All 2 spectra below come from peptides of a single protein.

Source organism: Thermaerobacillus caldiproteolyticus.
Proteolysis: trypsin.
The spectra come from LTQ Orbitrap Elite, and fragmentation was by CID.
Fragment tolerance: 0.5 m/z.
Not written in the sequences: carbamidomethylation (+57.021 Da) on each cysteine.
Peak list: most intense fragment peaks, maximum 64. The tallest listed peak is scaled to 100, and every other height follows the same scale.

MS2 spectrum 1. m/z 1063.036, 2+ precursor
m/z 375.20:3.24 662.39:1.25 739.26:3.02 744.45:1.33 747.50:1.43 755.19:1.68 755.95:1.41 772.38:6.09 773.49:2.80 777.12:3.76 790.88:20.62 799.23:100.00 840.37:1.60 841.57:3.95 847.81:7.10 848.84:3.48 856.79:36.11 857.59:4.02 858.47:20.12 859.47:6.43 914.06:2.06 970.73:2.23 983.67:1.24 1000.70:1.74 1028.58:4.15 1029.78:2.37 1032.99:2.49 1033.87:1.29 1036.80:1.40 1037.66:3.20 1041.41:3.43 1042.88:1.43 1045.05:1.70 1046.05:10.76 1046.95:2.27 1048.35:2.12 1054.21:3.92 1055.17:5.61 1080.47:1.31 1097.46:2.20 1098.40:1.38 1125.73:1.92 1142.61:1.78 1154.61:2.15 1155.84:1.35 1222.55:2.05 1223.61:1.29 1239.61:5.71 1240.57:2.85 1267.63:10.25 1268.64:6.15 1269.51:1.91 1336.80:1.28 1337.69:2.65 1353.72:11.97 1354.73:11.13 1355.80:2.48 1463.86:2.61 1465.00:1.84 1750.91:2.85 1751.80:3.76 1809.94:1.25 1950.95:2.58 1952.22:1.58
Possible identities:
- GQLDDSRPNNGIPVTGESIR - confident, 99%
Matched peaks: 375.20 (y3), 662.39 (y6), 772.38 (b7), 773.49 (b7 13C), 799.23 (y15²⁺), 856.79 (y16²⁺), 858.47 (y8), 859.47 (y8 13C), 914.06 (y17²⁺), 970.73 (y18²⁺), 1028.58 (y10), 1029.78 (y10 13C), 1054.21 (precursor-H2O²⁺), 1080.47 (b10-NH3), 1097.46 (b10), 1098.40 (b10 13C), 1154.61 (b11), 1267.63 (b12), 1268.64 (b12 13C), 1353.72 (y13), 1354.73 (y13 13C), 1463.86 (b14), 1465.00 (b14 13C), 1750.91 (b17), 1751.80 (b17 13C), 1950.95 (b19)

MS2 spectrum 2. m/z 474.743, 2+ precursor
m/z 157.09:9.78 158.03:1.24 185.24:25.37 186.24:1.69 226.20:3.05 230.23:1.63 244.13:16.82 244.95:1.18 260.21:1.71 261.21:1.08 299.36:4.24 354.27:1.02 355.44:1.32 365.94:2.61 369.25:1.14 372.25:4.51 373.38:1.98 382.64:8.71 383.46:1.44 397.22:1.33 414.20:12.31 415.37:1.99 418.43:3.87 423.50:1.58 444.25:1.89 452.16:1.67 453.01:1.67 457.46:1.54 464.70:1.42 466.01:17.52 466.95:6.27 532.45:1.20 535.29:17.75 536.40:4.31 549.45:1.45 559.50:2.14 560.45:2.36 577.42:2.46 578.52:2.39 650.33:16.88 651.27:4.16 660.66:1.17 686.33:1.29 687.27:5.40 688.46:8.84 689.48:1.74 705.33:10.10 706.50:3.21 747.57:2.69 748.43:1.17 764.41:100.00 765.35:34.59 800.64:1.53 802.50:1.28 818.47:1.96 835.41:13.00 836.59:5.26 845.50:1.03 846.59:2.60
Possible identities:
- LANDYQPK - confident, 99%
Matched peaks: 157.09 (a2), 185.24 (b2), 226.20 (y2-H2O), 244.13 (y2), 299.36 (b3), 372.25 (y3), 382.64 (y6²⁺), 414.20 (b4), 415.37 (b4 13C), 418.43 (y7²⁺), 466.01 (precursor-H2O²⁺), 535.29 (y4), 536.40 (y4 13C), 577.42 (b5), 650.33 (y5), 651.27 (y5 13C), 687.27 (b6-H2O), 688.46 (b6-NH3), 689.48 (b6-NH3 13C), 705.33 (b6), 706.50 (b6 13C), 764.41 (y6), 765.35 (y6 13C), 835.41 (y7), 836.59 (y7 13C)

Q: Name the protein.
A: Peroxiredoxin (HNR31_002113, A0A7V9Z7E9).

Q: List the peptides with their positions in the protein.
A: LANDYQPK (62-69), GQLDDSRPNNGIPVTGESIR (138-157).

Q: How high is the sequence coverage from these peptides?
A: covered=28; length=186 residues; coverage=15%